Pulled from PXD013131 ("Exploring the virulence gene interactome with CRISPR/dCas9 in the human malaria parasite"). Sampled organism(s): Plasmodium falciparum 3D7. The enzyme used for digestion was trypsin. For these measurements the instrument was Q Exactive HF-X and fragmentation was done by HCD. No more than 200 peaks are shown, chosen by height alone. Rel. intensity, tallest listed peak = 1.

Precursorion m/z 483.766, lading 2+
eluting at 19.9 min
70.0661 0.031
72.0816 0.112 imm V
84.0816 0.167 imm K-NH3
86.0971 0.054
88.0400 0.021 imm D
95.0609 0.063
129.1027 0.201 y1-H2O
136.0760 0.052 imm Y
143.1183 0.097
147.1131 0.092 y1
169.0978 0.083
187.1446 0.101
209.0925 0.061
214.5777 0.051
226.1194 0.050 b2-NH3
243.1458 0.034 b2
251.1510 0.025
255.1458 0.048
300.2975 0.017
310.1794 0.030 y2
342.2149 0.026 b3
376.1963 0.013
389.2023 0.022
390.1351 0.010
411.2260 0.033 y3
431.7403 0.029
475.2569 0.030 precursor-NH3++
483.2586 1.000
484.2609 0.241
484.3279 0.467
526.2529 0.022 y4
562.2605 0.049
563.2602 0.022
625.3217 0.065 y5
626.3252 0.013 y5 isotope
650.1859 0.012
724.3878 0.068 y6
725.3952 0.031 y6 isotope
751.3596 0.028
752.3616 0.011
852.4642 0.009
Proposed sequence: NKVVDTYK - very strong, 99%
Modified residues: none
Elemental formula: C43H71N11O14
Calculated mass: 965.5182 Da
Share of listed intensity explained: 29%
Bond coverage: 6 of 7
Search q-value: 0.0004
Species: Plasmodium falciparum
Residues the ladder does not order: N1-K2